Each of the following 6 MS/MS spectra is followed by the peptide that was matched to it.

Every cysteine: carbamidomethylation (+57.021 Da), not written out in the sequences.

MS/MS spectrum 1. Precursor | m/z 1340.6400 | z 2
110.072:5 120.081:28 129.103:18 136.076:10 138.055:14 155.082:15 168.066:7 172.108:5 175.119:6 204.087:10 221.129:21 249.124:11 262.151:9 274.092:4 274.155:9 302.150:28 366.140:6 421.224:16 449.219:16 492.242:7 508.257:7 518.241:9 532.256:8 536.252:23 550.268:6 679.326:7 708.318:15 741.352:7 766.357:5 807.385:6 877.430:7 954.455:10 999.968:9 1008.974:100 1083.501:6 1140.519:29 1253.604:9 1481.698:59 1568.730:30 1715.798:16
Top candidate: (+42.01)-STGKTFPGFFSPMLGEFVSETESR
P(correct): 98%
Alternatives: -
Measured neutral mass: 2679.265 Da
Annotated peaks: imm. F at 120.081 | PG internal at 155.082 | y1 at 175.119 | TF-CO internal at 221.129 | TF internal at 249.124 | y2 at 262.151 | FPG internal at 302.150 | FPGF internal at 449.219 | y4 at 492.242 | PGFFS internal at 536.252 | y6 at 708.318 | y13^2 at 741.352 | y7 at 807.385 | y8 at 954.455 | y18-H2O^2 at 999.968 | y18^2 at 1008.974 | y9 at 1083.501 | y10 at 1140.519 | y11 at 1253.604 | y13 at 1481.698 | y14 at 1568.730 | y15 at 1715.798

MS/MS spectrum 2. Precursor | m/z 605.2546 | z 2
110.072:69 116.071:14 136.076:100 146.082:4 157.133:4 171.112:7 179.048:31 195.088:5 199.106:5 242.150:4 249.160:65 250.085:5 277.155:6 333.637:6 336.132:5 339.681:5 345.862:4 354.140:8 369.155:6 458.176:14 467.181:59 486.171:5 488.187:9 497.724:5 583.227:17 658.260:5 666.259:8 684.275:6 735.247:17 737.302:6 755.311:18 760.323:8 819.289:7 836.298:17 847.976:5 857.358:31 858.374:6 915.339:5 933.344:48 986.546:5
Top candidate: LYPTSCHTAC
P(correct): 99%
Alternatives: -
Measured neutral mass: 1208.495 Da
Annotated peaks: imm. H at 110.072 | imm. Y at 136.076 | PT-CO internal at 171.112 | y1 at 179.048 | PT internal at 199.106 | a2 at 249.160 | y2 at 250.085 | b2 at 277.155 | y8-H2O^2 at 458.176 | y8^2 at 467.181 | y4 at 488.187 | PTSCH internal at 583.227 | PTSCHT internal at 684.275 | y6 at 735.247 | y7 at 836.298 | y8-H2O at 915.339 | y8 at 933.344

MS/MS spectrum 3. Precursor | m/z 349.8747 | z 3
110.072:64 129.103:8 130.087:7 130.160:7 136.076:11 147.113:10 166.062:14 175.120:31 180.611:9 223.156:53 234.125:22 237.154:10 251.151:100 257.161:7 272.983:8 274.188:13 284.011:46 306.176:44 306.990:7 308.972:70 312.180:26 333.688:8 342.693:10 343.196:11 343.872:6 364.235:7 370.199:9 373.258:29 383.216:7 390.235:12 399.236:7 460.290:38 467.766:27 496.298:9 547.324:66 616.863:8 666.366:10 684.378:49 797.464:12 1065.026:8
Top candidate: LHLHSSVVR
P(correct): 99%
Alternatives: -
Measured neutral mass: 1046.602 Da
Annotated peaks: imm. H at 110.072 | y1 at 175.120 | a2 at 223.156 | b2 at 251.151 | y2-NH3 at 257.161 | y2 at 274.188 | y8^3 at 312.180 | y6-H2O^2 at 333.688 | y6^2 at 342.693 | p-H2O^3 at 343.872 | b3 at 364.235 | y3 at 373.258 | y7-H2O^2 at 390.235 | y7^2 at 399.236 | y4 at 460.290 | y8^2 at 467.766 | y5 at 547.324 | y6-H2O at 666.366 | y6 at 684.378 | y7 at 797.464

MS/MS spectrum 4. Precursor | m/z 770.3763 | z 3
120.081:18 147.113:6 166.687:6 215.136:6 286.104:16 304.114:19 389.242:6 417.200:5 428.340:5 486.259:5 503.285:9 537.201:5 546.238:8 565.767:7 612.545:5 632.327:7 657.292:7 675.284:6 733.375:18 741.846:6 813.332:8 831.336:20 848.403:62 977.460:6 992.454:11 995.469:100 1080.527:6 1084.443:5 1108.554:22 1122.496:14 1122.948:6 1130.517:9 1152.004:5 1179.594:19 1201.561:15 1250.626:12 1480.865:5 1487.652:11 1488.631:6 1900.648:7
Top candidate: SDTLEESSPIAAIFDTENLEK
P(correct): 99%
Alternatives: -
Measured neutral mass: 2308.107 Da
Annotated peaks: imm. F at 120.081 | y1 at 147.113 | b3-H2O at 286.104 | b3 at 304.114 | y3 at 389.242 | b4 at 417.200 | y4-NH3 at 486.259 | y4 at 503.285 | b5 at 546.238 | y5 at 632.327 | b6 at 675.284 | y6 at 733.375 | b8-H2O at 831.336 | y7 at 848.403 | y8-H2O at 977.460 | y8 at 995.469 | y9 at 1108.554 | b11 at 1130.517 | y10 at 1179.594 | b12 at 1201.561 | y11 at 1250.626

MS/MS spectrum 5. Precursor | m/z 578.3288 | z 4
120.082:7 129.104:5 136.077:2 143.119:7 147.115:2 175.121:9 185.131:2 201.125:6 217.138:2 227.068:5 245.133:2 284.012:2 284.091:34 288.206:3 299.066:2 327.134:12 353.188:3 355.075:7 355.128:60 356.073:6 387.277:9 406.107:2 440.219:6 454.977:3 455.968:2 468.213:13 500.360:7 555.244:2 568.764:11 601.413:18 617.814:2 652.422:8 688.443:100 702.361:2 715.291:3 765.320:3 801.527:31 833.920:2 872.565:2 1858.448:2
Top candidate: (+42.01)-QVVVFKHEKEDGAISTIVLR
P(correct): 90%
Alternatives: -
Measured neutral mass: 2309.286 Da
Annotated peaks: imm. F at 120.082 | y1 at 175.121 | AI internal at 185.131 | IS internal at 201.125 | y2 at 288.206 | y3 at 387.277 | y4 at 500.360 | y5 at 601.413 | y6 at 688.443 | y7 at 801.527 | y8 at 872.565

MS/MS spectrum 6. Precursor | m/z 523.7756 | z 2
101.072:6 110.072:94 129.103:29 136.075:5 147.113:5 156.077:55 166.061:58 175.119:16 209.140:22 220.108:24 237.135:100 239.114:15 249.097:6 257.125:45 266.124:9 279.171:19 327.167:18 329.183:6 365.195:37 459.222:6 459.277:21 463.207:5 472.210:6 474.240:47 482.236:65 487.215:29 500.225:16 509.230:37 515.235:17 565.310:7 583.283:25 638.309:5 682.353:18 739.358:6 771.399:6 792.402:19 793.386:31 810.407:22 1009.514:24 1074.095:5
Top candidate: VHQVTPQTH
P(correct): 99%
Alternatives: -
Measured neutral mass: 1045.537 Da
Annotated peaks: imm. Q at 101.072 | imm. H at 110.072 | y1 at 156.077 | a2 at 209.140 | b2 at 237.135 | y2-H2O at 239.114 | y2 at 257.125 | HQ internal at 266.124 | TPQ internal at 327.167 | QVT internal at 329.183 | b3 at 365.195 | y8^2 at 474.240 | y4 at 482.236 | b5 at 565.310 | y5 at 583.283 | y6 at 682.353 | y7-H2O at 792.402 | y7-NH3 at 793.386 | y7 at 810.407

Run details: The sample analysed here came from Homo sapiens. Fragmentation mode: HCD.